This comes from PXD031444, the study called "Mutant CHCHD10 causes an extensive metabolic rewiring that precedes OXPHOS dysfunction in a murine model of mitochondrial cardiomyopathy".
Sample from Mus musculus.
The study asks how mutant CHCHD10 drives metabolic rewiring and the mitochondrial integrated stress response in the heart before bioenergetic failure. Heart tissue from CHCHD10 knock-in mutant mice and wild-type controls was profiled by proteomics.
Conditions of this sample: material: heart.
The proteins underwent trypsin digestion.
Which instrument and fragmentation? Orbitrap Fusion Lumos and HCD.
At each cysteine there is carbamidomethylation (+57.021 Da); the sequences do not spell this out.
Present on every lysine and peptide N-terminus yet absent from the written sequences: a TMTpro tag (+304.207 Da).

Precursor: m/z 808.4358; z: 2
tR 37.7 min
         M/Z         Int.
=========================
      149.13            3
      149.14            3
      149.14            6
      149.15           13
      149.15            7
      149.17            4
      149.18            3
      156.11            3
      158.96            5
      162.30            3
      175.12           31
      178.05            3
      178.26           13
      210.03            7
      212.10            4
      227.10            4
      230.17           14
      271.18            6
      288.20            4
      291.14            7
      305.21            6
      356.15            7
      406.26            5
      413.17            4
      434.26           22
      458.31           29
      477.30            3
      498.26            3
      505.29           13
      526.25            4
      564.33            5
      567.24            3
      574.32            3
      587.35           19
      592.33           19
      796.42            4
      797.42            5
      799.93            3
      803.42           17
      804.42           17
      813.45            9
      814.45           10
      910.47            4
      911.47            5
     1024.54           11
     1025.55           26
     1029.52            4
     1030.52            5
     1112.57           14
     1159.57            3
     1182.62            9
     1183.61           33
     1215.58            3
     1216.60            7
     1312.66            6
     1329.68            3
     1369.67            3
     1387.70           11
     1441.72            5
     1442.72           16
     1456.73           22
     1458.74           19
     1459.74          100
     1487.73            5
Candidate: EASPNPEEGIIR [near certain]
Molecular formula: C63[13C]7H115N17[15N]2O24
Bonds covered: 9 of 11
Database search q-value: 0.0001
Precursor neutral mass: 1614.857 Da
Stretches of unproven order: P4-N5, P6-E7
Ions assigned: 175.12: y1, 288.20: y2, 458.31: y4, 587.35: y5, 813.45: y7, 1024.54: y9, 1182.62: y11, 434.26: b1, 505.29: b2, 592.33: b3, 803.42: b5, 1029.52: b7, 1215.58: b9, 271.18: y2-NH3, 796.42: y7-NH3, 910.47: y8-NH3, 574.32: b3-H2O, 406.26: a1, 477.30: a2, 564.33: a3, 799.93: prec-NH3^2+, 356.15: internal PEE, 413.17: internal PEEG, 526.25: internal PEEGI, 567.24: internal PNPEE, 305.21: tag ion, 804.42: b5 isotope, 1030.52: b7 isotope